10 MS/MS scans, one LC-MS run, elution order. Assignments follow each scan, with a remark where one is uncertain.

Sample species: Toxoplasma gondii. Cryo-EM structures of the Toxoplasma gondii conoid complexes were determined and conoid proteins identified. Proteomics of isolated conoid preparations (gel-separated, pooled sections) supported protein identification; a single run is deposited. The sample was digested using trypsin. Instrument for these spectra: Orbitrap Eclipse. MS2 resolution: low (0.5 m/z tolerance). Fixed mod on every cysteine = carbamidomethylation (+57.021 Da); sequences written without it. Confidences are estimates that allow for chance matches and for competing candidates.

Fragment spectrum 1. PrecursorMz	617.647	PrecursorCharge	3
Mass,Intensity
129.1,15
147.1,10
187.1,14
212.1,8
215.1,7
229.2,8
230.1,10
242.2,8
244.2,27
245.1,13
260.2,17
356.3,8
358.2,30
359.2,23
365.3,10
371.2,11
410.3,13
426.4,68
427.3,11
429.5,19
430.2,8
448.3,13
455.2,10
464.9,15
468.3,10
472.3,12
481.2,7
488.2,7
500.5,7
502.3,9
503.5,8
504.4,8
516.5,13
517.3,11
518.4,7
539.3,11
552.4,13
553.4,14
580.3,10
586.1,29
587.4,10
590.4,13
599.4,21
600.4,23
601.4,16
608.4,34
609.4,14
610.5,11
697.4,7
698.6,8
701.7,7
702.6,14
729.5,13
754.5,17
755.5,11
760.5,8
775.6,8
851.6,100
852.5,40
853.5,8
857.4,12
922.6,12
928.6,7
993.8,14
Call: AASAM(+15.99)PALQAAPGSAASHPK as its M+1 isotope (99%)
Elemental formula: C78H128N24O26S
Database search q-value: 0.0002
Observed mass: 1849.919 Da (M+1 peak)
Identified fragments:
ion	m/z
y1	147.1
y2	244.2
y9++	426.4
b5	448.3
b10++	464.9
y4	468.3
b11++	500.5
y5	539.3
y7	697.4
b8	729.5
y8	754.5
y16++	775.6
y9	851.6
b9	857.4
y10	922.6
b10	928.6

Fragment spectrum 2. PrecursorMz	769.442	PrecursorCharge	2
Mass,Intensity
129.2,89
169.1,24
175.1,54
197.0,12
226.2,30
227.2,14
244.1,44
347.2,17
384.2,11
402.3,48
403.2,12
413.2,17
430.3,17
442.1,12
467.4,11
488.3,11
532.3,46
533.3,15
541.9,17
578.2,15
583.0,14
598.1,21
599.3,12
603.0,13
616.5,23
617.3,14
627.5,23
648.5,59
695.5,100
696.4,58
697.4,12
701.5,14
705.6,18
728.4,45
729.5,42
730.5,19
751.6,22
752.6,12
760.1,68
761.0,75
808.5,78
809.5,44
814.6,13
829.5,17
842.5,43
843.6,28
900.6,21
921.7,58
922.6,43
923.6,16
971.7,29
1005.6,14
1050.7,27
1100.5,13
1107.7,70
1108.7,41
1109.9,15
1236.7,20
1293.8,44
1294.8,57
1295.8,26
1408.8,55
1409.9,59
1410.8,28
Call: KLPVQAATPASAPGTK as its M+1 isotope (99%)
Elemental formula: C68H117N19O21
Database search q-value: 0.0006
Observed mass: 1536.869 Da (M+1 peak)
Identified fragments:
ion	m/z
y1-H2O	129.2
y4-H2O	384.2
y4	402.3
y4 iso1	403.2
y14++	648.5
y8	728.4
p-H2O++	760.1
y9	829.5
y10	900.6
y11	971.7
y15	1408.8
y15 iso1	1409.9

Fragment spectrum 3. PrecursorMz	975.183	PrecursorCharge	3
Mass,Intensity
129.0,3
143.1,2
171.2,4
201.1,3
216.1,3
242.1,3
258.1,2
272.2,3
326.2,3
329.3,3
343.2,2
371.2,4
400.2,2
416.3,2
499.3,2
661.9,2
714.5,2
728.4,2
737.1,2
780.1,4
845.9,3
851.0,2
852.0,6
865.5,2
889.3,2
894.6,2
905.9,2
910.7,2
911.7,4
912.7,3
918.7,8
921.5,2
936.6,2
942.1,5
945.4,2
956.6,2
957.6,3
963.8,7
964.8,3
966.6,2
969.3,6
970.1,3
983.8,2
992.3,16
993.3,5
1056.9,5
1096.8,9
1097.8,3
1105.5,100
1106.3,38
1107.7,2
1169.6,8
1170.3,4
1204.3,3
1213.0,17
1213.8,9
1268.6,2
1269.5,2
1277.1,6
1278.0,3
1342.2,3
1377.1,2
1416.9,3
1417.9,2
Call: VAAEQSKPEGPQGARPGGVAVAHAVASQPR as its M+1 isotope (95%)
Elemental formula: C124H204N42O40
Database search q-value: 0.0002
Observed mass: 2922.527 Da (M+1 peak)
Identified fragments:
ion	m/z
a2	143.1
b2	171.2
b3	242.1
y2	272.2
y6++	329.3
b4	371.2
y3	400.2
b5	499.3
b7	714.5
y7	728.4
y8	865.5
y9	936.6
y21++	992.3
y23-NH3++	1096.8
y23++	1105.5
y24++	1169.6
y25++	1213.0
y15	1416.9
y15 iso1	1417.9

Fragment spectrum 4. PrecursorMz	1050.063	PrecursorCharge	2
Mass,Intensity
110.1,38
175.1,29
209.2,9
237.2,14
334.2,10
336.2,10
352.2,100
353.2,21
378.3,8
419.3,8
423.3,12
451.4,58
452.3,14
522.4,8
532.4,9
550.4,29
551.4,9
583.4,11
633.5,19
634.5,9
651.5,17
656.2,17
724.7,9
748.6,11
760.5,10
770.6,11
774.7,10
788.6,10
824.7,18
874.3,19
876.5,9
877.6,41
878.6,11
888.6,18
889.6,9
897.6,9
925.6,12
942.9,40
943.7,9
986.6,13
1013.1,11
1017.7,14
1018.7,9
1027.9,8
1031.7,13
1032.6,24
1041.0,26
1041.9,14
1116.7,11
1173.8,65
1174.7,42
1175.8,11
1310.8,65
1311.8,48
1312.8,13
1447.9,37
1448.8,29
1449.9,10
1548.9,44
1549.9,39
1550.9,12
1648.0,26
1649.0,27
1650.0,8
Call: TLHVVTHHGVENATQSVLR as its M+1 isotope (99%)
Elemental formula: C90H148N30O28
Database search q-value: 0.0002
Observed mass: 2098.111 Da (M+1 peak)
Identified fragments:
ion	m/z
H immonium	110.1
y1	175.1
b3-H2O	334.2
b3	352.2
b3 iso1	353.2
a4	423.3
b4	451.4
b4 iso1	452.3
a5	522.4
b5-H2O	532.4
b5	550.4
b5 iso1	551.4
b6-H2O	633.5
b6-H2O iso1	634.5
b6	651.5
y12++	656.2
y13++	724.7
a7	760.5
b7-H2O	770.6
y7	774.7
b7	788.6
y15++	824.7
y16++	874.3
y8	888.6
y8 iso1	889.6
a8	897.6
b8	925.6
y17++	942.9
y9	1017.7
y9 iso1	1018.7
p-H2O++	1041.0
y10	1116.7
y11	1173.8
y11 iso1	1174.7
y12	1310.8
y12 iso1	1311.8
y13	1447.9
y13 iso1	1448.8
y14	1548.9
y14 iso1	1549.9
y15	1648.0
y15 iso1	1649.0

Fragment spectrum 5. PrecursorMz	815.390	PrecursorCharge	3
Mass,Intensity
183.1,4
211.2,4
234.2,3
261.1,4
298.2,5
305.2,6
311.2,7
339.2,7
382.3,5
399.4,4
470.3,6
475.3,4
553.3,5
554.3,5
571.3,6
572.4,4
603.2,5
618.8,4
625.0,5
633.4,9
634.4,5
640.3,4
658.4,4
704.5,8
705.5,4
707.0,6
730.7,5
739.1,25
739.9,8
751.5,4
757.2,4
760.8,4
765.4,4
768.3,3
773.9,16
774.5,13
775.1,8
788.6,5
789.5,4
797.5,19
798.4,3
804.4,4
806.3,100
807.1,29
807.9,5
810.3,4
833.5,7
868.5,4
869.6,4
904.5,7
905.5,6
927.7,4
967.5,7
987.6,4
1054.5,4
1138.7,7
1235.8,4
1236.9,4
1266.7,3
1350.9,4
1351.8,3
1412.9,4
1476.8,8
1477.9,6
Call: QAQAATPEAVPLQSM(+15.99)AEAGGTENR as its M+1 isotope (99%)
Elemental formula: C99H163N31O39S
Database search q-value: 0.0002
Observed mass: 2443.148 Da (M+1 peak)
Identified fragments:
ion	m/z
b3-NH3	311.2
b4-NH3	382.3
b4	399.4
b5	470.3
b6-H2O	553.3
y6	633.4
y7	704.5
y7 iso1	705.5
y14++	739.1
y15++	788.6
b8	797.5
b8 iso1	798.4
b16++	806.3
y8	833.5
b9	868.5
y9	904.5
b10	967.5
y19++	987.6
y11	1138.7
y12	1266.7
y14	1476.8
y14 iso1	1477.9

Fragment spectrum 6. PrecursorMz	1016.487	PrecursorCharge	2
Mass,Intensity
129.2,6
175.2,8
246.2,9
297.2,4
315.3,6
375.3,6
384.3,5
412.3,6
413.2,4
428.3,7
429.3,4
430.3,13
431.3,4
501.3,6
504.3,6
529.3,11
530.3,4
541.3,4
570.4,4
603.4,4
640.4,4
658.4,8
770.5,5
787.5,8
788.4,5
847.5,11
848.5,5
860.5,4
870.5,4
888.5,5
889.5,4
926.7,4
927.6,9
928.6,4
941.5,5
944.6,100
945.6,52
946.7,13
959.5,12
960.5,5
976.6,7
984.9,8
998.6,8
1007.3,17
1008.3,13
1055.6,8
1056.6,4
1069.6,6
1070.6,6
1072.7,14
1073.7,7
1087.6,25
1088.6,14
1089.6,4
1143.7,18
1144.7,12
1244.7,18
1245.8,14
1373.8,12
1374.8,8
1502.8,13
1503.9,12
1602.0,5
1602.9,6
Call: KGEDVEETAQPPFVEEAR as its M+1 isotope (99%)
Elemental formula: C87H135N23O33
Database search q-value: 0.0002
Observed mass: 2030.959 Da (M+1 peak)
Identified fragments:
ion	m/z
y1	175.2
y2	246.2
b3-H2O	297.2
b3	315.3
y3	375.3
b4-H2O	412.3
b4	430.3
b4 iso1	431.3
a5	501.3
y4	504.3
b5	529.3
b5 iso1	530.3
y5	603.4
b6-H2O	640.4
b6	658.4
b7-NH3	770.5
b7	787.5
y7	847.5
y7 iso1	848.5
a8	860.5
b8-H2O	870.5
b8	888.5
b8 iso1	889.5
y8-H2O	926.7
y8-NH3	927.6
y8-NH3 iso1	928.6
b9-H2O	941.5
y8	944.6
y8 iso1	945.6
b9	959.5
b9 iso1	960.5
p-H2O++	1007.3
y9-NH3	1055.6
y9-NH3 iso1	1056.6
b10-H2O	1069.6
b10-NH3	1070.6
y9	1072.7
y9 iso1	1073.7
b10	1087.6
b10 iso1	1088.6
y10	1143.7
y10 iso1	1144.7
y11	1244.7
y11 iso1	1245.8
y12	1373.8
y12 iso1	1374.8
y13	1502.8
y13 iso1	1503.9
y14	1602.0
y14 iso1	1602.9

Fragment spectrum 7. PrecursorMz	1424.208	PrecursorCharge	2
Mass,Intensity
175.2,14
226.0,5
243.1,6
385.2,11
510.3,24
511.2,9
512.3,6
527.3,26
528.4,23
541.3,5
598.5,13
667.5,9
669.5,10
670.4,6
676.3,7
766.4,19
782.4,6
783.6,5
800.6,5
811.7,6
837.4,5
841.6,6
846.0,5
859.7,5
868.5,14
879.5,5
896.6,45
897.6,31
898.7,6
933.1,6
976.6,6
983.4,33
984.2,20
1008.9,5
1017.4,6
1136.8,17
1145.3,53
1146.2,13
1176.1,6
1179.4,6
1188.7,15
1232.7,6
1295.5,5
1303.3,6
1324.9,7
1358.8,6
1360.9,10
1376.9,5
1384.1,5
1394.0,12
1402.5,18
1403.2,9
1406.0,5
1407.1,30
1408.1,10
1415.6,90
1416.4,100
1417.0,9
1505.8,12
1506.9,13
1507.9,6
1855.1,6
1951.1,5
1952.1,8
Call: NQAASSPPETELVPSGNRDNIAAPPGTR as its M+1 isotope (40%) or NQAASSPPETELVPSGN(+0.98)RDNIAAPPGTR (30%) or NQAASSPPETELVPSGNRDN(+0.98)IAAPPGTR (20%)
Observed mass: 2846.401 Da (M+1 peak)
Identified fragments (first sequence):
ion	m/z
y1	175.2
b2-NH3	226.0
b2	243.1
b4	385.2
y5-NH3	510.3
y5-NH3 iso1	511.2
y5	527.3
b6-H2O	541.3
y6	598.5
y7	669.5
y8	782.4
y16++	811.7
y9-NH3	879.5
y9	896.6
y9 iso1	897.6
b10	983.4
p-NH3++	1415.6
y15-NH3	1505.8
y15-NH3 iso1	1506.9
b19	1951.1

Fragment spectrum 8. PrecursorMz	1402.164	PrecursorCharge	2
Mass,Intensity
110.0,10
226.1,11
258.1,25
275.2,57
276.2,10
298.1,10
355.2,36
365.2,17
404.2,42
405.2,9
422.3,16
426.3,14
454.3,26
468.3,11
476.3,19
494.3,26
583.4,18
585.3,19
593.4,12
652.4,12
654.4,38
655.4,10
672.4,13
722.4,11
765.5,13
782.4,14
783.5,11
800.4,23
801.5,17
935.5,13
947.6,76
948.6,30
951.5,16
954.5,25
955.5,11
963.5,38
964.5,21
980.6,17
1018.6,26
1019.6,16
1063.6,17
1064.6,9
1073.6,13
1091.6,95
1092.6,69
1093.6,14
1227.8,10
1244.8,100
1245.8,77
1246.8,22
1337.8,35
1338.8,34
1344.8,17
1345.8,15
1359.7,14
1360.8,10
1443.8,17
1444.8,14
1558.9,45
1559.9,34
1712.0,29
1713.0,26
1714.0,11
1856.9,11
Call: HHFYSQYQPGVVDPEAPQEVEAFK as its M+1 isotope (99%)
Elemental formula: C129H180N32O39
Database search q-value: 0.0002
Observed mass: 2802.313 Da (M+1 peak)
Identified fragments:
ion	m/z
b2	275.2
y3	365.2
b3-H2O	404.2
b3-H2O iso1	405.2
b3	422.3
y4-H2O	476.3
y4	494.3
b4	585.3
y5	593.4
b5-H2O	654.4
b5-H2O iso1	655.4
b5	672.4
y6	722.4
b6-H2O	782.4
b6	800.4
a7	935.5
y8	947.6
y8 iso1	948.6
b7	963.5
b7 iso1	964.5
y9	1018.6
y9 iso1	1019.6
a8	1063.6
b8-H2O	1073.6
b8	1091.6
b8 iso1	1092.6
y11-NH3 or b10-H2O	1227.8
y11	1244.8
y11 iso1	1245.8
b11	1344.8
b11 iso1	1345.8
y12	1359.7
y12 iso1	1360.8
b12	1443.8
b12 iso1	1444.8
b13	1558.9
b13 iso1	1559.9
y16	1712.0
y16 iso1	1713.0

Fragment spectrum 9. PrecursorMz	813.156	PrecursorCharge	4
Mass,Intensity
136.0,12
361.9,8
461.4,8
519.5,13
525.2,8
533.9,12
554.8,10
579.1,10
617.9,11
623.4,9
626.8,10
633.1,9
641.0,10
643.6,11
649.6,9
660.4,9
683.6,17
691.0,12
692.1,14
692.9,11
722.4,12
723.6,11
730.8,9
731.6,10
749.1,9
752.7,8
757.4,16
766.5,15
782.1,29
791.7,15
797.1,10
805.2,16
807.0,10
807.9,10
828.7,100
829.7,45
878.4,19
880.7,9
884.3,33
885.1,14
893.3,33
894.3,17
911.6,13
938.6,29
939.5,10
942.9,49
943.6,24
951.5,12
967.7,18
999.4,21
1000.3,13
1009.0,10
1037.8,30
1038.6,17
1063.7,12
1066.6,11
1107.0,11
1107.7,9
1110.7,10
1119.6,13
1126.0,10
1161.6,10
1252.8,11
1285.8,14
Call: HLDQEVTDVSQLVEPVSSPHQTEGWFKR as its M+1 isotope (85%) or HLDQEVTDVSQLVEPVSSPHQ(+0.98)TEGWFKR (5%)
Elemental formula: C143H218N40O47
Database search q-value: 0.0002
Observed mass: 3248.595 Da (M+1 peak)
Identified fragments (first sequence):
ion	m/z
b6++	361.9
b9++	519.5
b5	623.4
y10++	643.6
b12++	683.6
b6	722.4
y14++	828.7
y15-H2O++	884.3
y15++	893.3
b8	938.6
b8 iso1	939.5
y16++	942.9
y17++	999.4
b9	1037.8
b9 iso1	1038.6
y19++	1107.0
b11	1252.8
y10	1285.8

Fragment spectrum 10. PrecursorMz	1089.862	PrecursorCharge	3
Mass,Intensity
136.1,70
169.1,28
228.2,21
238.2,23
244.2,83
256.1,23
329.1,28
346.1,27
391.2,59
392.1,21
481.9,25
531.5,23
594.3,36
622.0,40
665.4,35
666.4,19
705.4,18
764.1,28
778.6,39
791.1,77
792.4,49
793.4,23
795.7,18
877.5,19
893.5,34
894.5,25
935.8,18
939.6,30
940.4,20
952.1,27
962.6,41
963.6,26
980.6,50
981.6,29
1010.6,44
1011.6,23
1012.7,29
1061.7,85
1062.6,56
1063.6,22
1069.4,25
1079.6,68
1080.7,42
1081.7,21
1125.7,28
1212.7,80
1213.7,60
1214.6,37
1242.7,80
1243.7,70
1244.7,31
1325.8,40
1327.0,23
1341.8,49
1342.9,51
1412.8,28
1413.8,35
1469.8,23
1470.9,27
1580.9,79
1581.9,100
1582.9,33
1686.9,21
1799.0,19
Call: EIDHVALDSVYVQGCPASLSDAFSNSLFPK as its M+1 isotope (98%)
Elemental formula: C145H220N36O48S
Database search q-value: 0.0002
Observed mass: 3266.564 Da (M+1 peak)
Identified fragments:
ion	m/z
Y immonium	136.1
y2	244.2
y3	391.2
y3 iso1	392.1
b5	594.3
b11++	622.0
b6	665.4
b6 iso1	666.4
y6	705.4
b14++	764.1
b7	778.6
y15++	791.1
y7	792.4
y7 iso1	793.4
b8	893.5
b8 iso1	894.5
y8	939.6
y8 iso1	940.4
b9-H2O or b18-H2O++	962.6
b9	980.6
b9 iso1	981.6
y9	1010.6
y9 iso1	1011.6
b10-H2O	1061.7
b10-H2O iso1	1062.6
b10	1079.6
b10 iso1	1080.7
y10	1125.7
y11	1212.7
y11 iso1	1213.7
b11	1242.7
b11 iso1	1243.7
y12	1325.8
y12 iso1	1327.0
b12	1341.8
b12 iso1	1342.9
y13	1412.8
b13	1469.8
y15	1580.9
b15	1686.9